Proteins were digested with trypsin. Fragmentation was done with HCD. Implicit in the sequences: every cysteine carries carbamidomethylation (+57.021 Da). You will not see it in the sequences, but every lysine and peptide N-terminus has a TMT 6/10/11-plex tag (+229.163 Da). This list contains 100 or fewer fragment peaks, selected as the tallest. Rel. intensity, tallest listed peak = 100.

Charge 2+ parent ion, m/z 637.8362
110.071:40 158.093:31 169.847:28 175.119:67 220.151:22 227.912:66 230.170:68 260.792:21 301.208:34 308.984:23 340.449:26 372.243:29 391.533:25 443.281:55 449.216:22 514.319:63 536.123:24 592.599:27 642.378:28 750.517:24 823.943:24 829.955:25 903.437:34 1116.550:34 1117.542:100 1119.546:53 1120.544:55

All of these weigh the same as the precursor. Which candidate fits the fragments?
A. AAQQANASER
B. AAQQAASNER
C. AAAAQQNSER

Candidate C.

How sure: 0.99
Interpreted peaks: 230.17 -> cleaved tag, 175.12 -> y1, 514.32 -> b4, 443.28 -> b3, 301.21 -> b1, 903.44 -> y8, 158.09 -> y1-NH3, 372.24 -> b2, 642.38 -> b5